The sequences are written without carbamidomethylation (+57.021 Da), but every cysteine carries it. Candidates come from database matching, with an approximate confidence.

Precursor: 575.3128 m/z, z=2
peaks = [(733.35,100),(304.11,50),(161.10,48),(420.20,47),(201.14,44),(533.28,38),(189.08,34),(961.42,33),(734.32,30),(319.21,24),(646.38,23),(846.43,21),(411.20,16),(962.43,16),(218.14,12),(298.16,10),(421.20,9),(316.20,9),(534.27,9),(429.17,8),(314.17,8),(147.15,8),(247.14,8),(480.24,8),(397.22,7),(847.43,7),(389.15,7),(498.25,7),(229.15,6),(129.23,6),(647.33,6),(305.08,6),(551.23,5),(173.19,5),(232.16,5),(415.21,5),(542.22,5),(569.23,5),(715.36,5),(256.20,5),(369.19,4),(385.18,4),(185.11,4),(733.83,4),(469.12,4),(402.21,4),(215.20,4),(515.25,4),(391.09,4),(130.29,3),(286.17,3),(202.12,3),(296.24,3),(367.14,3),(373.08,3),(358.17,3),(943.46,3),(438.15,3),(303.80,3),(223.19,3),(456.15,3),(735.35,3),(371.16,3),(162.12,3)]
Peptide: GMDISIITTAK (very strong)
Chemical formula: C49H88N12O17S; Calculated monoisotopic mass: 1148.6111 Da; Matched intensity: 71%; Bond coverage: 9 of 10; Source protein: Large ribosomal subunit protein uL5 (rplE, Q110B9)
Fragment annotation: {"y_1": 147.15, "a_2": 161.10, "b_2": 189.08, "y_2-NH3": 201.14, "y_2": 218.14, "b_3-H2O": 286.17, "b_3": 304.11, "y_3": 319.21, "y_7^2": 367.14, "a_4": 389.15, "y_4-H2O": 402.21, "y_4": 420.20, "y_4 13C": 421.20, "y_5-H2O": 515.25, "y_5": 533.28, "y_5 13C": 534.27, "y_6": 646.38, "y_6 13C": 647.33, "y_7-H2O": 715.36, "y_7": 733.35, "y_8": 846.43, "y_8 13C": 847.43, "y_9-H2O": 943.46, "y_9": 961.42, "y_9 13C": 962.43}

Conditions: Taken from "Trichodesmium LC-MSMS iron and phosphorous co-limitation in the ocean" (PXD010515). Sample: Trichodesmium erythraeum IMS101. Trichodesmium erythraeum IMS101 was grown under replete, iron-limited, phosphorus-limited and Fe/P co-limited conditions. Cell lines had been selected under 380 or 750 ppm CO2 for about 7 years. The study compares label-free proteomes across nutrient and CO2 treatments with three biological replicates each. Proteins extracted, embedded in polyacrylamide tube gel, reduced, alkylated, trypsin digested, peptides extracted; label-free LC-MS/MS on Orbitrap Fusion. Sample details: strain: IMS101. The digestion used trypsin. Measurements were performed with Orbitrap Fusion as the instrument. The fragment scans are low resolution (about ±0.5 m/z).